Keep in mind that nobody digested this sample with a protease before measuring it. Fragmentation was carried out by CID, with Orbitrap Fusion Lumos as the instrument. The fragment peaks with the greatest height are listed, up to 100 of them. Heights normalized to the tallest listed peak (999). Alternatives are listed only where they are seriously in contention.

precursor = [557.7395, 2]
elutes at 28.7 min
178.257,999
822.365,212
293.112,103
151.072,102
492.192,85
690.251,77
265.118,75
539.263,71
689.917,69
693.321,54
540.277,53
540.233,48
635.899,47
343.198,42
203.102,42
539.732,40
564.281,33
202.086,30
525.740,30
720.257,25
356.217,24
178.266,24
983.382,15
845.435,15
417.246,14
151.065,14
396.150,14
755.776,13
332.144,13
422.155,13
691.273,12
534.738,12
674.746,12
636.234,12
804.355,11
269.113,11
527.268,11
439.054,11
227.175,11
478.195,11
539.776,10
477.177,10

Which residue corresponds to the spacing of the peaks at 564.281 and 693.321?
The gap comes to 129.040. The residue that fits is glutamate (E), residue mass 129.043.

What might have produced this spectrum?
{"YEEEM(+15.99)REL": "99%"}

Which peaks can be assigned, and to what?
265.118 = a2; 293.112 = b2; 417.246 = y3; 422.155 = b3; 492.192 = b7++; 525.740 = parent-CH4SO++; 564.281 = y4; 693.321 = y5; 804.355 = y6-H2O; 822.365 = y6; 983.382 = b7

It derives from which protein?
Vimentin (VIM, P08670), residues 150 to 157.